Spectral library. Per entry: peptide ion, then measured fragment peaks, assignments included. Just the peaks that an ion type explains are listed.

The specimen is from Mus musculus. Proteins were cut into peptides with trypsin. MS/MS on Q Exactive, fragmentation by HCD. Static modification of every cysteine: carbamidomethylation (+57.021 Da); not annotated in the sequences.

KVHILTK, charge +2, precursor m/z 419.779
129.102 = 100 (y1-H2O)
130.086 = 19 (y1-NH3)
147.113 = 25 (y1)
248.161 = 20 (y2)
350.219 = 27 (int(VHI))
361.243 = 20 (y3)
365.229 = 25 (b3)
611.386 = 32 (y5)
710.455 = 22 (y6)
Match probability: 99%

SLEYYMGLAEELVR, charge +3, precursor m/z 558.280
136.076 = 30 (Imm-Y)
173.092 = 7 (int(AE-CO))
173.128 = 67 (a2)
175.119 = 44 (y1)
201.086 = 5 (int(AE))
201.123 = 29 (b2)
257.160 = 4 (y2-NH3)
265.118 = 12 (int(EY-CO))
274.187 = 17 (y2)
293.114 = 5 (int(EY))
330.130 = 4 (int(AEE))
330.165 = 13 (b3)
358.701 = 4 (y6++)
387.270 = 30 (y3)
438.165 = 5 (int(EYY-H2O))
456.174 = 5 (int(EYY))
475.218 = 4 (b4-H2O)
493.230 = 6 (b4)
498.301 = 5 (y4-H2O)
516.313 = 60 (y4)
645.355 = 87 (y5)
716.392 = 100 (y6)
826.346 = 5 (b7-H2O)
829.476 = 15 (y7)
844.355 = 7 (b7)
886.499 = 48 (y8)
1017.539 = 22 (y9)
Match probability: 99%